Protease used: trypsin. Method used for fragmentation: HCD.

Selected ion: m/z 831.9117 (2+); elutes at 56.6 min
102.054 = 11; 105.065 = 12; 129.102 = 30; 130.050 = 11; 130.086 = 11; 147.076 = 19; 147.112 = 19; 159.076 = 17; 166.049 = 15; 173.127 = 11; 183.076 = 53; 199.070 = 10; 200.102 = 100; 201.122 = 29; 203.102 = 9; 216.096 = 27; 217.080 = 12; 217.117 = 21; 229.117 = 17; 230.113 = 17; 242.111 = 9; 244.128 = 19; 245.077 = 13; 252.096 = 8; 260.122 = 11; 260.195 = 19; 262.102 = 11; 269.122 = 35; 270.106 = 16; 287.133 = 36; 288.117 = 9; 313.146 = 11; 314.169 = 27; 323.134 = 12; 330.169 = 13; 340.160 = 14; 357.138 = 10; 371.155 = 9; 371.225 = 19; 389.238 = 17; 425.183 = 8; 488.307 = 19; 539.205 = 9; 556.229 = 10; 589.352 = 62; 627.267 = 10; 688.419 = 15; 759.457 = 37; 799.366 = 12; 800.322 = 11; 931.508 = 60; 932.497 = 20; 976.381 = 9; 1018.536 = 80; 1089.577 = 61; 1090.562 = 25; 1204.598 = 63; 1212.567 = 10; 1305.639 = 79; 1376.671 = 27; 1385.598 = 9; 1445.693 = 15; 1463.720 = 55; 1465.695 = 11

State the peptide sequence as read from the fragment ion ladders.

Precursor (2+) at m/z 831.9117: neutral mass 1661.809 Da.

y series (read from the C-terminus; start 19.018, water plus a proton):
y1 147.112: +128.094 = K
y2 260.195: +113.083 = L/I
y3 389.238: +129.043 = E
y4 488.307: +99.069 = V
y5 589.352: +101.045 = T
y6 688.419: +99.067 = V
y7 759.457: +71.038 = A
y9 931.508: +172.051 = a gap (could be D + G, in either order)
y10 1018.536: +87.028 = S
y11 1089.577: +71.041 = A
y12 1204.598: +115.021 = D
y13 1305.639: +101.041 = T
y14 1376.671: +71.032 = A
y15 1463.720: +87.049 = S
From the last y ion to the intact peptide (MH+): 199.10 = a gap (could be A + Q, in either order)

b series, N-terminal end first, starting from the mass of a proton (1.007):
b2 200.102: +199.095 = a gap (could be A + Q, in either order)
b3 287.133: +87.031 = S

Together the steps give [199.095]SATDAS[172.051]AVTVELK, with each open stretch written as its mass. Any L could be I.

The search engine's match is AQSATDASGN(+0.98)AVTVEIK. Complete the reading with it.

The gap of 199.095 is AQ, calculated 199.096.
The gap of 172.051 is GN(+0.98), calculated 172.048.
Its calculated mass is 1661.811 Da, and the precursor gives 1661.809.

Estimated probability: 0.98
What each peak is: 102.054 [imm(E)]; 129.102 [y(1)-18]; 130.086 [y(1)-17]; 147.112 [y(1)]; 159.076 [int SA]; 173.127 [int VT-28]; 183.076 [b(2)-17]; 199.070 [int TD-18]; 200.102 [b(2)]; 201.122 [int VT]; 216.096 [int QS]; 217.080 [int TD]; 229.117 [int VE]; 242.111 [int SAT-18]; 260.122 [int SAT]; 260.195 [y(2)]; 269.122 [b(3)-18]; 270.106 [b(3)-17]; 287.133 [b(3)]; 288.117 [int ATD]; 340.160 [b(4)-18]; 371.225 [y(3)-18]; 389.238 [y(3)]; 488.307 [y(4)]; 556.229 [b(6)-18]; 589.352 [y(5)]; 627.267 [b(7)-18]; 688.419 [y(6)]; 759.457 [y(7)]; 931.508 [y(9)]; 1018.536 [y(10)]; 1089.577 [y(11)]; 1204.598 [y(12)]; 1305.639 [y(13)]; 1376.671 [y(14)]; 1385.598 [b(15)-18]; 1445.693 [y(15)-18]; 1463.720 [y(15)]